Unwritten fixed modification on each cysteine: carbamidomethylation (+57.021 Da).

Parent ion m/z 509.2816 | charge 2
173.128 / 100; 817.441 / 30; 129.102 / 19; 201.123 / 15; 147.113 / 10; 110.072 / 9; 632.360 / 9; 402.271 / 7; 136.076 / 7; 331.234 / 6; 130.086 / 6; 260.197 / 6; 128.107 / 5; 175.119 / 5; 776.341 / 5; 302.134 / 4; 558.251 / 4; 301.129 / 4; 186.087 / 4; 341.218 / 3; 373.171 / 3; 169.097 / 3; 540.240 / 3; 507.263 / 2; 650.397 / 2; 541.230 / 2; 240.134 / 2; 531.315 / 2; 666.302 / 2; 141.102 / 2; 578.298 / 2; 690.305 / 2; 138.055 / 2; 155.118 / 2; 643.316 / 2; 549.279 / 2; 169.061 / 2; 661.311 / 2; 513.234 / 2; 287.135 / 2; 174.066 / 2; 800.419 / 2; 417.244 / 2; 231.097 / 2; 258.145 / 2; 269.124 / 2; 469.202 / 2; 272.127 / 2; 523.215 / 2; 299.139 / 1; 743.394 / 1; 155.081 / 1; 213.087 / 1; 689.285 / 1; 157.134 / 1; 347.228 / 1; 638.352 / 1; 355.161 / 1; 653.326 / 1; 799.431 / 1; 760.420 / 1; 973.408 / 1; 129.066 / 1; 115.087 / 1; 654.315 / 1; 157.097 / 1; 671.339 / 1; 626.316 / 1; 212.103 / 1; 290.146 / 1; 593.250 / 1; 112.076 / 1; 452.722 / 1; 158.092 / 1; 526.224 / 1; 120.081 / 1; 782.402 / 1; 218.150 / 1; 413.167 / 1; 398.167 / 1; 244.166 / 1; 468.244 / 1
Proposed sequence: TVGQTEAALK
Reliability: 99%
Modified residues: none | Mass error: -1.5 ppm | Neutral mass: 1016.549 Da | Peptide ends: one end was not made by the enzyme
What each peak is:
| m/z | ion |
|---|---|
| 129.102 | y1-H2O |
| 130.086 | y1-NH3 |
| 147.113 | y1 |
| 157.097 | internal-VG |
| 158.092 | internal-GQ-CO |
| 173.128 | a2 |
| 186.087 | internal-GQ |
| 201.123 | b2 |
| 213.087 | internal-TE-H2O |
| 231.097 | internal-TE |
| 240.134 | b3-H2O |
| 258.145 | b3 |
| 260.197 | y2 |
| 269.124 | internal-GQT-H2O |
| 287.135 | internal-GQT |
| 302.134 | internal-TEA |
| 331.234 | y3 |
| 373.171 | internal-TEAA |
| 402.271 | y4 |
| 531.315 | y5 |
| 632.360 | y6 |
| 743.394 | y7-NH3 |
| 760.420 | y7 |
| 799.431 | y8-H2O |
| 800.419 | y8-NH3 |
| 817.441 | y8 |

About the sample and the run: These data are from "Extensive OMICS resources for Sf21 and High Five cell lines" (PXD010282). Species in the dataset: Spodoptera frugiperda and Trichoplusia ni. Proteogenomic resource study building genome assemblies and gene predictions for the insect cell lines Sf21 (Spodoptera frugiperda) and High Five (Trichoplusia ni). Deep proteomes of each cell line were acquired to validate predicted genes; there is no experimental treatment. The sample: strain: Sf21; material: cells; extract: tryptic peptides, high pH reversed-phase prefractionated; method: MaxQuant Andromeda peak list, HCD FTMS. For digestion, trypsin was used. Multiply charged fragments may be listed at their singly charged m/z, since the data were charge-deconvoluted.